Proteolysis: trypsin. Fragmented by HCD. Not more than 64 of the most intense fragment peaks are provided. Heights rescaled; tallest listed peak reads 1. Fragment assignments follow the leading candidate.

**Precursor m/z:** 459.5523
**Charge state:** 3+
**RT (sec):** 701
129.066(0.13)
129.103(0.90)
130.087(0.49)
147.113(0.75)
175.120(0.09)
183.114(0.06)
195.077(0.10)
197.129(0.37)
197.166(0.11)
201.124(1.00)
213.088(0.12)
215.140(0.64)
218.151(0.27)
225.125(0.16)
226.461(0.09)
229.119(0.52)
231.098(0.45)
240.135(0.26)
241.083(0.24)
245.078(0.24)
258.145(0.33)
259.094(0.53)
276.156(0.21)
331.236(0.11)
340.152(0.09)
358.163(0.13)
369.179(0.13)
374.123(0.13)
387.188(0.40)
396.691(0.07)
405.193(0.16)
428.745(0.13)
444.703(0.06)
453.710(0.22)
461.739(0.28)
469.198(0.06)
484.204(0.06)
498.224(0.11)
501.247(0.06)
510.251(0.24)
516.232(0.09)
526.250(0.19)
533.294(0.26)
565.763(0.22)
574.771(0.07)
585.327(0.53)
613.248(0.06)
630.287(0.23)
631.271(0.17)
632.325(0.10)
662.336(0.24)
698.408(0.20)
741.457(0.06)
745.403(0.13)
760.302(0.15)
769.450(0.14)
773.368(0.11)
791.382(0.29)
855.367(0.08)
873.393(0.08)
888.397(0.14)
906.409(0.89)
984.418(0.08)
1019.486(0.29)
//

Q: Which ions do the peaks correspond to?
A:
  147.11 y1 +K
  276.16 y2 +E
  533.29 y4 +KE
  662.34 y5 +E
  791.38 y6 +E
  906.41 y7 +D
  453.71 y7 2+
  1019.49 y8 +I
  510.25 y8 2+
  574.77 y9 2+ +E
  229.12 b2 +VE
  358.16 b3 +E
  129.10 y1-H2O
  130.09 y1-NH3
  258.15 y2-H2O
  387.19 y3-H2O
  773.37 y6-H2O
  888.40 y7-H2O
  444.70 y7-H2O 2+
  501.25 y8-H2O 2+
  565.76 y9-H2O 2+
  630.29 y10-H2O 2+
  340.15 b3-H2O
  201.12 a2
  231.10 int(EE-CO)
  241.08 int(EE-H2O)
  245.08 int(DE)
  259.09 int(EE)
  374.12 int(DEE)
  516.23 int(EEKE)

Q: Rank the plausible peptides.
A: VEEIDEEKEEK (0.99)

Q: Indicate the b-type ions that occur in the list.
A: b2 and b3.

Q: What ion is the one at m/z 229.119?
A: The signal at m/z 229.119 is annotated b2: the first 2 residues (VE), charge 1+.

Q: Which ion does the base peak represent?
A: The peak at m/z 201.124 is a2: the first 2 residues (VE), charge 1+, minus CO.

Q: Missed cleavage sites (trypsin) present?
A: 1, located after K8.